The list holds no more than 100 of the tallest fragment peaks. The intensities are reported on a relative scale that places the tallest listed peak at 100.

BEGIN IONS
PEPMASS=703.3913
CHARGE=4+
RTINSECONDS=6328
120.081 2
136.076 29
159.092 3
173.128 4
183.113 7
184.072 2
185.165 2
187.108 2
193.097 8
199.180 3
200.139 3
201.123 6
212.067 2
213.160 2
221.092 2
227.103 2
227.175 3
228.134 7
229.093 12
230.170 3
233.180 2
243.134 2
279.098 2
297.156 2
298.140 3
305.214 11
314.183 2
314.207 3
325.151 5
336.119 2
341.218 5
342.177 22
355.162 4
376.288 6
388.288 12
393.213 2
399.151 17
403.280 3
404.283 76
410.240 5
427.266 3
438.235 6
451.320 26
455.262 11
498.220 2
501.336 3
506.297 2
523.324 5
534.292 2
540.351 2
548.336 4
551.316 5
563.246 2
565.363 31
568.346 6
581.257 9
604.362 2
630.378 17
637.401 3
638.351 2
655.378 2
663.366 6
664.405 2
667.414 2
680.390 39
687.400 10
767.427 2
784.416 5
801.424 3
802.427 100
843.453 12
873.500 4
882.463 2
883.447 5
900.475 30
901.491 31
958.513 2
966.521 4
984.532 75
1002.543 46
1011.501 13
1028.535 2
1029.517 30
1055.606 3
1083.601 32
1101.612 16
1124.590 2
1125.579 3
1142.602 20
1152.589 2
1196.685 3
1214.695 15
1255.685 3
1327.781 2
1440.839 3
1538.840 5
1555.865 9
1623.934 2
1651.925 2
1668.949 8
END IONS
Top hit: (tmtpro)-VPEGDVTVILNNLLEGYDNK(tmtpro) (secure)
Modifications: a TMTpro tag on the N-terminus and a TMTpro tag on K20; Chemical formula: C113[13C]14H206N26[15N]4O40; Bond coverage: 18 of 19; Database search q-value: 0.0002; Protein: Gamma-aminobutyric acid receptor subunit gamma-2 (Gabrg2, P18508); Residues: 60-79; Species: Rattus norvegicus
Fragment matches:
136.076 Y immonium
173.128 int(VT-CO)
183.113 int(VT-H2O)
185.165 int(VI-CO)
193.097 int(GY-CO)
199.180 int(IL-CO)
200.139 int(LN-CO)
201.123 int(VT)
213.160 int(VI)
221.092 int(GY)
227.103 int(PE)
227.175 int(IL)
228.134 int(LN)
229.093 int(NN)
243.134 int(LE)
279.098 int(YD)
305.214 intact tag
314.207 int(TVI)
336.119 int(GYD)
341.218 int(ILN)
342.177 int(LNN)
376.288 a1
399.151 int(PEGD)
404.283 b1
451.320 y1
455.262 int(ILNN)
498.220 int(PEGDV)
501.336 b2
548.336 y2-NH3
565.363 y2
630.378 b3
663.366 y3-NH3
680.390 y3
687.400 b4
784.416 b5-H2O
802.427 b5
843.453 y4
873.500 a6
882.463 y5-H2O
883.447 y5-NH3
900.475 y5
901.491 b6
984.532 b7-H2O
1002.543 b7
1011.501 y6-H2O
1029.517 y6
1083.601 b8-H2O
1101.612 b8
1124.590 y7-H2O
1125.579 y7-NH3
1142.602 y7
1196.685 b9-H2O
1214.695 b9
1255.685 y8
1327.781 b10
1538.840 b12-NH3
1555.865 b12
1651.925 b13-NH3
1668.949 b13

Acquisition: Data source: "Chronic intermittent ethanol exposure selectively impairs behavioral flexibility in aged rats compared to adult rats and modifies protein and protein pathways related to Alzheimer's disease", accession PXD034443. The sample was obtained from Rattus norvegicus. Recorded for this sample: material: hippocampus; time: aged (70 weeks old at start); tmt mix: ethanol gavage and water gavage rats; fraction: 8. Proteolytic enzyme: trypsin. MS used: Q Exactive HF.